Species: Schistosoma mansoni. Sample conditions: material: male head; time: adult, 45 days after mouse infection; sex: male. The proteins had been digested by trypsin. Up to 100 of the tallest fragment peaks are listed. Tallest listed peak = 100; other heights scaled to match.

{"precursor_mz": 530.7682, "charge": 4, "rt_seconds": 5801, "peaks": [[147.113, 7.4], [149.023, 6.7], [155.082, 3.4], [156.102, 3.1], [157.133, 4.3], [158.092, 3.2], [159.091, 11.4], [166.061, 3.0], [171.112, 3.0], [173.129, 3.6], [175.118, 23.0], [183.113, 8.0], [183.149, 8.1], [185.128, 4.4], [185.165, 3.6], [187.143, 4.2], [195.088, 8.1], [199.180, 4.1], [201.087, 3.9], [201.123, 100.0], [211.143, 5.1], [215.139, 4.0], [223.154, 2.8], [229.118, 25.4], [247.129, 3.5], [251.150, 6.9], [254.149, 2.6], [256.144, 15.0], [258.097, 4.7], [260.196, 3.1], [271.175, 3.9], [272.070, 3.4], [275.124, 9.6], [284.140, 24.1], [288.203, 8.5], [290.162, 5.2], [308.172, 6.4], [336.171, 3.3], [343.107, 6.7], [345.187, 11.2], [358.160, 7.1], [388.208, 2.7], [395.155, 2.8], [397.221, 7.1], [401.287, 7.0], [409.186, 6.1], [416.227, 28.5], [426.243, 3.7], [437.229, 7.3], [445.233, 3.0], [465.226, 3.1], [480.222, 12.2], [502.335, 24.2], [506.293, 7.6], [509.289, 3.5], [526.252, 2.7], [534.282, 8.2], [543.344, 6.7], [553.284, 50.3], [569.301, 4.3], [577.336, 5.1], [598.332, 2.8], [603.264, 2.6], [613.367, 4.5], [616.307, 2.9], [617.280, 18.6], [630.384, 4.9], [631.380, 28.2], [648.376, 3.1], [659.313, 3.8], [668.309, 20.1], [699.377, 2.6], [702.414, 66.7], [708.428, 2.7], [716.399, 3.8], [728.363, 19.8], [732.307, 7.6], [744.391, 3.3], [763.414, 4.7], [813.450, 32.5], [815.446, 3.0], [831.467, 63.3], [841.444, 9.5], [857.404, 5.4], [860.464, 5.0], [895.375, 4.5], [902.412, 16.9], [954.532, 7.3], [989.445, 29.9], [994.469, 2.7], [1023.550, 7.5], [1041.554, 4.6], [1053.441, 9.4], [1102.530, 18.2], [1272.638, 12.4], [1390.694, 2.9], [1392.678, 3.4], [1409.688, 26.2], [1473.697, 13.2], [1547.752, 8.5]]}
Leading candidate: LPWIHHGILSAYDHASM[Oxidation]R - 0.90
Neutral mass: 2119.044 Da
Stretches of unproven order: L1-P2, I4-H5, H6-G7, S10-A11, S16-M17
Peaks accounted for: 158.09 y1-NH3, 159.09 immonium W, 175.12 y1, 183.15 a2, 211.14 b2, 345.19 y3-CH4SO, 397.22 b3, 409.19 y3, 416.23 y4-CH4SO, 480.22 y4, 553.28 y5-CH4SO, 617.28 y5, 668.31 y6-CH4SO, 732.31 y6, 813.45 a7, 841.44 b7, 895.38 y7, 902.41 y8-CH4SO, 954.53 b8, 989.45 y9-CH4SO, 1053.44 y9, 1102.53 y10-CH4SO, 1272.64 y12-CH4SO, 1409.69 y13-CH4SO, 1473.70 y13